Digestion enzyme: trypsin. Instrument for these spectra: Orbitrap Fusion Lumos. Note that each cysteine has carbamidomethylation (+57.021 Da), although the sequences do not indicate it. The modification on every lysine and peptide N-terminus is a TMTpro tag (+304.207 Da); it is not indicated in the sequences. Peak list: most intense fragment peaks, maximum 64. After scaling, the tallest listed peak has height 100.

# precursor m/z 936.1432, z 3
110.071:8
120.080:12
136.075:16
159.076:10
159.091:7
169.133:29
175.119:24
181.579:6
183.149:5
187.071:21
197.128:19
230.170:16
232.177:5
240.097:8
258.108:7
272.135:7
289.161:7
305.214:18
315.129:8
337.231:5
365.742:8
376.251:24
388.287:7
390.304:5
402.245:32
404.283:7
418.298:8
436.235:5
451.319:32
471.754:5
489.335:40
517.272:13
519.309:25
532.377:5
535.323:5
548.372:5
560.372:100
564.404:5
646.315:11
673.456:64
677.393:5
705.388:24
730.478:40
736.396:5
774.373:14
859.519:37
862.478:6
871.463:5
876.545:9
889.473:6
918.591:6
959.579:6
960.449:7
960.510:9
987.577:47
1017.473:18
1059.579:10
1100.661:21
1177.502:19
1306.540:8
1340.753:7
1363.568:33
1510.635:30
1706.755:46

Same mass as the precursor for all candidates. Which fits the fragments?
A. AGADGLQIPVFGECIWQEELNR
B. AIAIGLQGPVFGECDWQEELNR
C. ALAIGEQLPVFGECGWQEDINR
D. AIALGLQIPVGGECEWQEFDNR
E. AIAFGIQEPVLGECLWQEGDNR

Which one? C, ALAIGEQLPVFGECGWQEDINR. Matched b and y fragment ions: 4 for A, 8 for B, 21 for C, 7 for D and 9 for E.

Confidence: high, 99%
Assignments: {"Imm-F": 120.080, "int GE-CO": 159.076, "Imm-W": 159.091, "int PV-CO": 169.133, "y1": 175.119, "int GE": 187.071, "int PV": 197.128, "int EQ-H2O": 240.097, "int EQ": 258.108, "y2-NH3": 272.135, "y2": 289.161, "cleaved tag": 305.214, "int GEQ": 315.129, "b1": 376.251, "y3": 402.245, "b2": 489.335, "y4": 517.272, "a3": 532.377, "b3": 560.372, "y5": 646.315, "b4": 673.456, "b5": 730.478, "y6": 774.373, "b6": 859.519, "a7": 959.579, "y7": 960.449, "b7": 987.577, "y8": 1017.473, "b8": 1100.661, "y9": 1177.502, "y10": 1306.540, "y11": 1363.568, "y12": 1510.635, "y14": 1706.755}